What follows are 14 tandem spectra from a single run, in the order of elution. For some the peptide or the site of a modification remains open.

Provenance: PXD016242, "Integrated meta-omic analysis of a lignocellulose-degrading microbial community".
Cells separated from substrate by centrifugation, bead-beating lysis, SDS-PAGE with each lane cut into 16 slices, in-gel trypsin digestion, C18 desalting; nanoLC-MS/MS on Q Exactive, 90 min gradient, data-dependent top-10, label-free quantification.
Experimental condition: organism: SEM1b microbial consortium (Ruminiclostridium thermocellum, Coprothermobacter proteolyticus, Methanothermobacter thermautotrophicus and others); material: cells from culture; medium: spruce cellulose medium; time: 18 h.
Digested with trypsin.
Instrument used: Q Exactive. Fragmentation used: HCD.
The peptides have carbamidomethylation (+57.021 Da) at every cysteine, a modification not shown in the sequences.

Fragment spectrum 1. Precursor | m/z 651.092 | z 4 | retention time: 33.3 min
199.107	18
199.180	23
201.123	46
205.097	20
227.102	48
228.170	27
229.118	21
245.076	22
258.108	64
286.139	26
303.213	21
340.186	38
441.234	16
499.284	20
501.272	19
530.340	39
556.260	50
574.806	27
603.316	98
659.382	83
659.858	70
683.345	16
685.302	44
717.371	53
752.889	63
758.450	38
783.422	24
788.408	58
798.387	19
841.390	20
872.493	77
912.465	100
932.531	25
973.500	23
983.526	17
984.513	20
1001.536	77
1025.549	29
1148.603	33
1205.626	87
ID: VKPELTDELAADLGFENVENLRK isolated at M+1 (prob. 0.99)
Fragment assignments: 912.465 -> b8, 603.316 -> y10++, 1205.626 -> y10, 659.382 -> y5, 872.493 -> y7, 1001.536 -> y8, 659.858 -> y11++, 258.108 -> int(AAD), 752.889 -> y13++, 788.408 -> y14++, 717.371 -> y12++, 556.260 -> int(PELTD), 227.102 -> int(PE), 201.123 -> int(DL-CO), 685.302 -> int(PELTDE), 530.340 -> y4, 340.186 -> int(PEL), 758.450 -> y6, 1148.603 -> y9, 1025.549 -> b9, 574.806 -> y9++, 228.170 -> b2, 286.139 -> int(DLG), 783.422 -> b7, 245.076 -> int(DE), 303.213 -> y2, 229.118 -> int(DL), 205.097 -> int(GF), 984.513 -> y8-NH3, 501.272 -> y8++, 199.107 -> int(PE-CO), 983.526 -> y8-H2O, 441.234 -> int(PELT)

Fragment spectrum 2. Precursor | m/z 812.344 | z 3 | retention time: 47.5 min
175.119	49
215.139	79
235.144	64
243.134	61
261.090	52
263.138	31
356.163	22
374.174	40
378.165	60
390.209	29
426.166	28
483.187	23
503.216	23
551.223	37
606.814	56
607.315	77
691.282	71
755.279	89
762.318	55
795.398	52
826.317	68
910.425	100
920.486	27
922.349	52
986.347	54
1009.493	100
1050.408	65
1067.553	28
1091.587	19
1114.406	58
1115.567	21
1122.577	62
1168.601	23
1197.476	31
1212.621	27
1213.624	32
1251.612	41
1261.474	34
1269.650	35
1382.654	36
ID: VYDFYGISDIFGACAGM[Oxidation]CSER isolated at M+1 (prob. 0.90)
Fragment assignments: 755.279 -> y6, 691.282 -> y6-CH4SO, 826.317 -> y7, 1050.408 -> y10-CH4SO, 235.144 -> a2, 378.165 -> b3, 1114.406 -> y10, 762.318 -> y7-CH4SO, 986.347 -> y8, 922.349 -> y8-CH4SO, 175.119 -> y1, 551.223 -> y4, 1261.474 -> y11, 263.138 -> b2, 1197.476 -> y11-CH4SO, 426.166 -> int(YDF), 483.187 -> int(DFYG)

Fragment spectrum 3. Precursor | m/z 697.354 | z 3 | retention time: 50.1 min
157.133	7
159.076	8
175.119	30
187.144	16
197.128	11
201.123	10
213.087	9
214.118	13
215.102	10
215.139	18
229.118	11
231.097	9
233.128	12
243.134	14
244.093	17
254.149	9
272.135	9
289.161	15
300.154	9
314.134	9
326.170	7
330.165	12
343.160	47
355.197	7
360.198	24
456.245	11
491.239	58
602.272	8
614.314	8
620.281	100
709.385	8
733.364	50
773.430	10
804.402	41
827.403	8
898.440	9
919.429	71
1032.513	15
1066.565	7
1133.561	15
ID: VNQ[Deamidated]IGTLTETLDAIEMANR (prob. 0.65) / VN[Deamidated]QIGTLTETLDAIEMANR (prob. 0.30)
Fragment assignments (first sequence): 620.281 -> y5, 919.429 -> y8, 491.239 -> y4, 733.364 -> y6, 343.160 -> b3, 804.402 -> y7, 175.119 -> y1, 360.198 -> y3, 215.139 -> int(TL), 244.093 -> int(NQ[Deamidated]), 187.144 -> int(TL-CO), 289.161 -> y2, 1032.513 -> y9, 1133.561 -> y10, 243.134 -> int(Q[Deamidated]I), 214.118 -> b2, 330.165 -> int(TLD), 197.128 -> int(TL-H2O), 229.118 -> int(LD), 456.245 -> b4, 201.123 -> int(LD-CO), 231.097 -> int(TE), 272.135 -> y2-NH3, 213.087 -> int(TE-H2O), 300.154 -> int(Q[Deamidated]IG), 159.076 -> int(GT), 602.272 -> y5-H2O, 614.314 -> b6, 709.385 -> b7-H2O

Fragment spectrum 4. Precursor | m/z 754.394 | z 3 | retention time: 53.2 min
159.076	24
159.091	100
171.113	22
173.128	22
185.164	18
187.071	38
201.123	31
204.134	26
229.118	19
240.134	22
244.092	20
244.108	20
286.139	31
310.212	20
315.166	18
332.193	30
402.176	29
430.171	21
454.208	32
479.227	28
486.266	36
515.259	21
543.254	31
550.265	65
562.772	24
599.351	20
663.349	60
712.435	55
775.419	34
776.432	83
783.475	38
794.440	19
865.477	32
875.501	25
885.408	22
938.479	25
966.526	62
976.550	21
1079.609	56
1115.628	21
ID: EGVWAGGDIVTGSATVILAMGAGK isolated at M+1 (prob. 0.70) / something else (prob. 0.30)
Fragment assignments: 159.091 -> imm(W), 187.071 -> b2, 454.208 -> b4-H2O, 286.139 -> b3, 543.254 -> b5, 332.193 -> y4, 204.134 -> y2, 159.076 -> a2, 885.408 -> b9, 515.259 -> a5, 315.166 -> y4-NH3

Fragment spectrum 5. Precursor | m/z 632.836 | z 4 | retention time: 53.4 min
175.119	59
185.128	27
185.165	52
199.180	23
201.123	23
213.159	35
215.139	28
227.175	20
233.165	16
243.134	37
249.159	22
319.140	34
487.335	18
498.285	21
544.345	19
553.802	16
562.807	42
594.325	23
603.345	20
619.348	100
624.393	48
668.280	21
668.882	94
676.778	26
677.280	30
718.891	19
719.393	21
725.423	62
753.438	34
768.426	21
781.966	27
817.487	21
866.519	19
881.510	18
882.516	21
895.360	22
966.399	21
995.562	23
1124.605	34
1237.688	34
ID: NGFVM[Dioxidation]GEGAAILVLEELEHALKR (prob. 0.85) / something else (prob. 0.15)
Fragment assignments: 619.348 -> y10++, 668.882 -> y11++, 725.423 -> y12++, 175.119 -> y1, 185.165 -> int(LV-CO), 624.393 -> y5, 562.807 -> y9++, 243.134 -> int(LE), 213.159 -> int(LV), 319.140 -> b3, 753.438 -> y6, 1124.605 -> y9, 1237.688 -> y10, 215.139 -> int(LE-CO), 185.128 -> int(AI), 781.966 -> y13++, 995.562 -> y8, 199.180 -> int(IL-CO), 895.360 -> b9, 966.399 -> b10, 817.487 -> y14++, 498.285 -> y8++, 227.175 -> int(IL), 866.519 -> y7, 487.335 -> y4, 881.510 -> y16++, 553.802 -> y9-H2O++

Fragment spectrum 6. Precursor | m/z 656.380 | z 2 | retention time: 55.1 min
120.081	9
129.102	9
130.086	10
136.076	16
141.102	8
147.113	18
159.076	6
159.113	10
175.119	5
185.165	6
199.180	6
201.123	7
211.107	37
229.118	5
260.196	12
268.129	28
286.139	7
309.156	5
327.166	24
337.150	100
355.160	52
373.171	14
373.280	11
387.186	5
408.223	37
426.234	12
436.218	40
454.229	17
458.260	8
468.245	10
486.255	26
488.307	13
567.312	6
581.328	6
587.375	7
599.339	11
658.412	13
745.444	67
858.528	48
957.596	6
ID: LN[Ammonia-loss]GSVISAVDLIK (prob. 0.75) / something else (prob. 0.25)
Fragment assignments: 337.150 -> b4-H2O, 745.444 -> y7, 355.160 -> b4, 858.528 -> y8, 436.218 -> b5-H2O, 211.107 -> b2, 268.129 -> b3, 327.166 -> a4, 147.113 -> y1, 454.229 -> b5, 373.171 -> int(SAVD), 658.412 -> y6, 488.307 -> y4, 426.234 -> a5, 260.196 -> y2, 373.280 -> y3, 130.086 -> y1-NH3, 129.102 -> y1-H2O, 286.139 -> int(AVD), 201.123 -> int(IS), 587.375 -> y5, 957.596 -> y9, 567.312 -> b6, 159.076 -> int(SA), 229.118 -> int(DL)

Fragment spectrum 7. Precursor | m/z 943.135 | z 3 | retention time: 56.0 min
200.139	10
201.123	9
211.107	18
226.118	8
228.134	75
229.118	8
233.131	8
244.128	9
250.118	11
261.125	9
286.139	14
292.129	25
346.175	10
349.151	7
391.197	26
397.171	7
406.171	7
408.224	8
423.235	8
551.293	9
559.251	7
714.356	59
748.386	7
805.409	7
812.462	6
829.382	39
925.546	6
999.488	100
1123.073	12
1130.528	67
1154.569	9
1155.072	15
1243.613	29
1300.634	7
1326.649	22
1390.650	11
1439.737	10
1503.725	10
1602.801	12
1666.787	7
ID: LNYQGLDLDKYLM[Oxidation]IMGIDYQTFR isolated at M+1 (prob. 0.98)
Fragment assignments: 999.488 -> y8, 228.134 -> b2, 1130.528 -> y9, 714.356 -> y5, 829.382 -> y6, 1243.613 -> y10, 391.197 -> b3, 292.129 -> int(YQ), 1326.649 -> b22++, 211.107 -> b2-NH3, 1155.072 -> y19++ isotope, 286.139 -> int(GLD), 1602.801 -> y13-CH4SO, 1390.650 -> y11, 1439.737 -> y12-CH4SO, 1503.725 -> y12, 200.139 -> a2, 261.125 -> int(LM[Oxidation]), 201.123 -> int(LD-CO), 551.293 -> y4, 244.128 -> int(DK), 1154.569 -> y19++, 233.131 -> int(LM[Oxidation]-CO), 229.118 -> int(LD), 423.235 -> y3, 406.171 -> int(NYQ), 559.251 -> b5-NH3, 349.151 -> int(YQG), 1666.787 -> y13

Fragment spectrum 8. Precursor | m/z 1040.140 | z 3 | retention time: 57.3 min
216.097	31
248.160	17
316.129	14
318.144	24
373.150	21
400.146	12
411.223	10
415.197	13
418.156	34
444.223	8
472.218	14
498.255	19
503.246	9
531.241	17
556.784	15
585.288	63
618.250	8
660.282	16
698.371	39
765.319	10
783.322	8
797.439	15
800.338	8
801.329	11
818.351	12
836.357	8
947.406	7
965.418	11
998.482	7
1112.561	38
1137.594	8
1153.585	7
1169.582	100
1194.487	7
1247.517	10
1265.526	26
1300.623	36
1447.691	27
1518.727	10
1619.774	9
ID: NTSDIESAFGDGAYATAFMGPW[Dioxidation]VISSYTK (prob. 0.90)
Fragment assignments: 1169.582 -> y10, 585.288 -> y5, 698.371 -> y6, 1112.561 -> y9, 1300.623 -> y11, 418.156 -> b4, 216.097 -> b2, 1447.691 -> y12, 1265.526 -> b13, 318.144 -> int(W[Dioxidation]V), 373.150 -> int(GPW[Dioxidation]), 498.255 -> y4, 531.241 -> b5, 248.160 -> y2, 660.282 -> b6, 797.439 -> y7, 556.784 -> y9++, 316.129 -> int(PW[Dioxidation]), 472.218 -> int(GPW[Dioxidation]V), 415.197 -> int(PW[Dioxidation]V), 400.146 -> b4-H2O, 818.351 -> b8, 965.418 -> b9, 801.329 -> b8-NH3, 1518.727 -> y13, 1247.517 -> b13-H2O, 411.223 -> y3, 503.246 -> a5, 1619.774 -> y14, 800.338 -> b8-H2O, 1194.487 -> b12, 998.482 -> y8-NH3, 947.406 -> b9-H2O

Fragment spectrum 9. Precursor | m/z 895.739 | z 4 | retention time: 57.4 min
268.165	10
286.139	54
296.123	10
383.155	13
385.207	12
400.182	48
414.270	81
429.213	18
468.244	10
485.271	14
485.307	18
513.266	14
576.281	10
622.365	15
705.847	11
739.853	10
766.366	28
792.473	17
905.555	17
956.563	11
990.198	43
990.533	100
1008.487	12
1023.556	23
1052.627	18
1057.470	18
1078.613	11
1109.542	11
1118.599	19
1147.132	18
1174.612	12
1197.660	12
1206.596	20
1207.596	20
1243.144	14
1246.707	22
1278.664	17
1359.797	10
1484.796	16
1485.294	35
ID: NLGDIVPIW[Dioxidation]FTHNEPGVVSLLGHFLGIHAPGIK (prob. 0.35) / something else (prob. 0.65)
Fragment assignments: 990.533 -> y27+++ isotope, 414.270 -> y4, 286.139 -> int(LGD), 400.182 -> b4, 990.198 -> y27+++, 1485.294 -> y27++ isotope, 1246.707 -> y12, 485.307 -> y5, 1052.627 -> y10, 429.213 -> int(PIW[Dioxidation]), 905.555 -> y9, 792.473 -> y8, 1484.796 -> y27++, 622.365 -> y6, 485.271 -> a5, 513.266 -> b5, 383.155 -> b4-NH3, 385.207 -> int(GDIV), 956.563 -> y19++, 576.281 -> int(PIW[Dioxidation]F), 268.165 -> int(PGI), 1359.797 -> y13

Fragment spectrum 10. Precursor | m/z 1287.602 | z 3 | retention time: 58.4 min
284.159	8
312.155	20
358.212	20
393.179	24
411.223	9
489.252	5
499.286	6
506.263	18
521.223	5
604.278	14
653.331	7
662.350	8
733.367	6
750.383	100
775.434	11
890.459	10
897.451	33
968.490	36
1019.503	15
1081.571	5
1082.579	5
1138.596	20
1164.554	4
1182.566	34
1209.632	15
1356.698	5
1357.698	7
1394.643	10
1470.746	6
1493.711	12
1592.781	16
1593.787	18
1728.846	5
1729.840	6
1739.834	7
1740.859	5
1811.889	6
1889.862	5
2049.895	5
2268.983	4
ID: KQLEYLDEYPDVVFACCGGGSNFAGIAFPFLMDK isolated at M+2 (prob. 0.95)
Fragment assignments: 750.383 -> y6, 968.490 -> y8, 1182.566 -> b9, 897.451 -> y7, 393.179 -> y3, 358.212 -> int(PFL), 1138.596 -> y10, 312.155 -> int(PDV), 506.263 -> y4, 1593.787 -> b13 isotope, 1592.781 -> b13, 1019.503 -> b8, 1209.632 -> y11, 604.278 -> int(PFLMD), 1493.711 -> b12, 775.434 -> b6, 890.459 -> b7, 1394.643 -> b11, 411.223 -> int(PDVV), 662.350 -> b5, 1357.698 -> y12 isotope, 653.331 -> y5, 1739.834 -> b14, 1729.840 -> y17 isotope, 1470.746 -> y13, 499.286 -> b4, 1082.579 -> y9 isotope, 489.252 -> int(PFLM), 521.223 -> int(EYLD), 1356.698 -> y12, 1728.846 -> y17, 1081.571 -> y9, 1164.554 -> b9-H2O

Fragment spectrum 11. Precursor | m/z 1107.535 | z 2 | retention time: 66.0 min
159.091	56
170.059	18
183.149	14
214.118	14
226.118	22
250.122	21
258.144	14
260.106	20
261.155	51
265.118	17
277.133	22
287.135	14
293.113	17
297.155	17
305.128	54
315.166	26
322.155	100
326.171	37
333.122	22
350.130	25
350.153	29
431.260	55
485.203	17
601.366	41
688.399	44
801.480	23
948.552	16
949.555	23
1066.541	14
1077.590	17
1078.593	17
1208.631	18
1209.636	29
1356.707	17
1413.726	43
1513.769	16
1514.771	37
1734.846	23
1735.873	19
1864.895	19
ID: WYEGYTGFMEFLSGLGINK isolated at M+2 (prob. 0.99)
Fragment assignments: 322.155 -> a2, 159.091 -> imm(W), 431.260 -> y4, 261.155 -> y2, 688.399 -> y7, 601.366 -> y6, 1514.771 -> y14 isotope, 1209.636 -> y11 isotope, 350.153 -> b2, 315.166 -> int(SGLG), 949.555 -> y9 isotope, 801.480 -> y8, 1208.631 -> y11, 265.118 -> int(YT), 1078.593 -> y10 isotope, 1077.590 -> y10, 293.113 -> int(YE), 1513.769 -> y14, 948.552 -> y9, 258.144 -> int(LSG)

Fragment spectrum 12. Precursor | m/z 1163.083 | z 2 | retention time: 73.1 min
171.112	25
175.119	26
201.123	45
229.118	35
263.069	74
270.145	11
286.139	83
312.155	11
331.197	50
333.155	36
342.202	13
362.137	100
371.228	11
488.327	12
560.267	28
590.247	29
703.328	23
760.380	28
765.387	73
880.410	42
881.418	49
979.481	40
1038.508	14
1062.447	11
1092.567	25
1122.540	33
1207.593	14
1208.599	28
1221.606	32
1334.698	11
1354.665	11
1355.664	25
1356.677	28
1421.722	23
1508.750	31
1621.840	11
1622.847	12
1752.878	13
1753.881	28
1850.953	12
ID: M[Oxidation]DVLDLLSSLVSFQTVNDPSK isolated at M+1 (prob. 0.99)
Fragment assignments: 362.137 -> b3, 263.069 -> b2, 331.197 -> y3, 1122.540 -> y10, 1221.606 -> y11, 1508.750 -> y14, 590.247 -> b5, 760.380 -> y7, 560.267 -> y5, 1421.722 -> y13, 703.328 -> b6, 342.202 -> int(LDL), 1622.847 -> y15 isotope, 1334.698 -> y12, 1621.840 -> y15

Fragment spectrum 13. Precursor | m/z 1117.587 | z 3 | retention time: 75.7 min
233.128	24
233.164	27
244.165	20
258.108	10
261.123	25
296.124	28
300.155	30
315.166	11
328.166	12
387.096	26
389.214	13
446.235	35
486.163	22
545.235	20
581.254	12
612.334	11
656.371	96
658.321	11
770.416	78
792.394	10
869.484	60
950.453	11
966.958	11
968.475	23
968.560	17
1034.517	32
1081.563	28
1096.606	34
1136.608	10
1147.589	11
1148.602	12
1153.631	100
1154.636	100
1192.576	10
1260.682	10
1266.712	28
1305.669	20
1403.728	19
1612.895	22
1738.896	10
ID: SSTTGFIAQGLELLGFDPTFIGGAVVNPLGGNAK isolated at M+2 (prob. 0.90)
Fragment assignments: 1154.636 -> y13 isotope, 1153.631 -> y13, 656.371 -> y7, 770.416 -> y8, 869.484 -> y9, 446.235 -> y5, 1096.606 -> y12, 300.155 -> int(GLE), 1266.712 -> y14, 1305.669 -> b13, 968.560 -> y10, 389.214 -> y4, 581.254 -> b6, 950.453 -> b10, 315.166 -> y3-NH3, 1136.608 -> y13-NH3, 258.108 -> b3-H2O, 1192.576 -> b12

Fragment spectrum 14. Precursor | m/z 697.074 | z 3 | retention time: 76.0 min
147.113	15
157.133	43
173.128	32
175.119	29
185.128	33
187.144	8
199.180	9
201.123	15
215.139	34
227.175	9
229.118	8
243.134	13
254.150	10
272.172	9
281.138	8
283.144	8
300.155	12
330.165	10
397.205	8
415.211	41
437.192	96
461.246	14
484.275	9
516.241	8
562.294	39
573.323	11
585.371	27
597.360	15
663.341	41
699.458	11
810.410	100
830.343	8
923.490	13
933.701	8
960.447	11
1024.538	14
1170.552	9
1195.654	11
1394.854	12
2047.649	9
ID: AIIEGLILAGITIFTTGQTR isolated at M+1 (prob. 0.99)
Fragment assignments: 810.410 -> y7, 157.133 -> a2, 663.341 -> y6, 562.294 -> y5, 215.139 -> int(IT), 185.128 -> b2, 175.119 -> y1, 597.360 -> b6, 1024.538 -> y9, 461.246 -> y4, 923.490 -> y8, 243.134 -> int(IE), 300.155 -> int(IEG), 484.275 -> b5, 199.180 -> int(II-CO), 227.175 -> int(II), 187.144 -> int(IT-CO)